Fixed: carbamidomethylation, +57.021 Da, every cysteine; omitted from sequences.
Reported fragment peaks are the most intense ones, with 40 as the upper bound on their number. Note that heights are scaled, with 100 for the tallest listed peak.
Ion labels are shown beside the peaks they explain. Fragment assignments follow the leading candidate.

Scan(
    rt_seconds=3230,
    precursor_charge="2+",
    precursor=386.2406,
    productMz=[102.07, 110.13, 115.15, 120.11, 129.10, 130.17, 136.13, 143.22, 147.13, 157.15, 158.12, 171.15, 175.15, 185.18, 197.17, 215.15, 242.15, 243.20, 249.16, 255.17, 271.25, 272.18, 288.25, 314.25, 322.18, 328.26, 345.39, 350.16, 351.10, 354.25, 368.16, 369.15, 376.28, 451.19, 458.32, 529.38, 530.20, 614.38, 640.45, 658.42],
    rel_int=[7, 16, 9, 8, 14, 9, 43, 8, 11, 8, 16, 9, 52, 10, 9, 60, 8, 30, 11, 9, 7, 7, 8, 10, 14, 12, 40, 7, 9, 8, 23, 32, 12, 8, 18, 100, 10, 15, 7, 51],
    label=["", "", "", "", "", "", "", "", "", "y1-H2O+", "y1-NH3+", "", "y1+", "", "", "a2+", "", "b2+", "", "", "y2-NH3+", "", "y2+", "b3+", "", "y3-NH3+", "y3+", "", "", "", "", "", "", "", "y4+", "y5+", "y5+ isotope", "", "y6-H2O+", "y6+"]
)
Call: LEALGIR (high)
Calculated monoisotopic mass: 770.4650 Da | Intensity explained: 58% | Neutral mass: 770.467 Da | Order not fixed by the main ion series: none

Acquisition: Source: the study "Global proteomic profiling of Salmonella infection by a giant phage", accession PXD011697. Origin (species): Salmonella phage SPN3US. Sample details: material: cells; medium: M9CA medium with glucose. The proteins were cleaved with trypsin. The instrument in this experiment was Orbitrap Fusion Lumos. Fragments were measured at unit resolution, so match them within 0.5 m/z.